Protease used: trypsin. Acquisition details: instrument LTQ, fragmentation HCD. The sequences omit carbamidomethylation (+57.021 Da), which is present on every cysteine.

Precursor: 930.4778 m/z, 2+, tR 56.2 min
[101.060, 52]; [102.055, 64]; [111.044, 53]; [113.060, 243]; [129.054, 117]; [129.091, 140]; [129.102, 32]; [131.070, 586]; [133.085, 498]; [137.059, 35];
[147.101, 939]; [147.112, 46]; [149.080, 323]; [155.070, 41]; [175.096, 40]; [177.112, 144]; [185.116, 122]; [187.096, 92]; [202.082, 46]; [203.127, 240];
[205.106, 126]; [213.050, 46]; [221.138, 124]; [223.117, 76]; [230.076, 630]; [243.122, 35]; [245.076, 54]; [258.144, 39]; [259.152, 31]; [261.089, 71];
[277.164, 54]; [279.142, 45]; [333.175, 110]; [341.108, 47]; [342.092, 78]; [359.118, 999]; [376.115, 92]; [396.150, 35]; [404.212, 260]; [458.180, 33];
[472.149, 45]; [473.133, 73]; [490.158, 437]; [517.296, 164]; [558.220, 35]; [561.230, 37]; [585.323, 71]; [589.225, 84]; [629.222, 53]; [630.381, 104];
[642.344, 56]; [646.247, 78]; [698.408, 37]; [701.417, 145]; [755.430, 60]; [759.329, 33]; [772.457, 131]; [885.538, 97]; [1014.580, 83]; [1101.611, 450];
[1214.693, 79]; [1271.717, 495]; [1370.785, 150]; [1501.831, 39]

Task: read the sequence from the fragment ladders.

Precursor: m/z 930.4778; charge: 2+; neutral mass: 1858.941 Da.

y series, read from the C-terminus, starting from water plus a proton (19.018):
y1 147.112: +128.094 = K
y 333.175: +186.063 = tentatively W, or A + D, or E + G, order unknown
y 404.212: +71.037 = A
y 517.296: +113.084 = L/I
y 630.381: +113.085 = L/I
y 701.417: +71.036 = A
y 772.457: +71.040 = A
y 885.538: +113.081 = L/I
y 1014.580: +129.042 = E
y 1101.611: +87.031 = S
y 1214.693: +113.082 = L/I
y 1271.717: +57.024 = G
y 1370.785: +99.068 = V
y 1501.831: +131.046 = M
What remains between the final y ion and the whole peptide (MH+)? 358.12 = a gap (residues unknown)

b series from the N-terminal end, starting value H+ (1.007):
b2 230.076: +229.069 = tentatively D + N, order unknown
b3 359.118: +129.042 = E
b4 490.158: +131.040 = M
b5 589.225: +99.067 = V
b6 646.247: +57.022 = G
b7 759.329: +113.082 = L/I

Result: <229.069>EMVGLSELAALLA<186.063>K, incomplete where a mass is shown. Each L may be isoleucine.

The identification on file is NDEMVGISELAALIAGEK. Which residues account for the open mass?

229.069 Da is ND, whose residues add up to 229.070.
186.063 Da is GE, whose residues add up to 186.064.
Total: 1858.935 Da calculated, 1858.941 Da from the precursor.

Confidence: 99%
Annotation:
359.118,b_3
230.076,b_2
1271.717,y_13
1101.611,y_11
490.158,b_4
404.212,y_4
517.296,y_5
1370.785,y_14
701.417,y_7
772.457,y_8
333.175,y_3
630.381,y_6
885.538,y_9
376.115,internal DEM
589.225,b_5
1014.580,y_10
1214.693,y_12
342.092,b_3-NH3
646.247,b_6
473.133,b_4-NH3
261.089,internal EM
102.055,imm E
755.430,y_8-NH3
245.076,internal DE
629.222,b_6-NH3
341.108,b_3-H2O
202.082,a_2
213.050,b_2-NH3
147.112,y_1
472.149,b_4-H2O
258.144,y_2-H2O
1501.831,y_15
561.230,a_5
759.329,b_7
129.102,y_1-H2O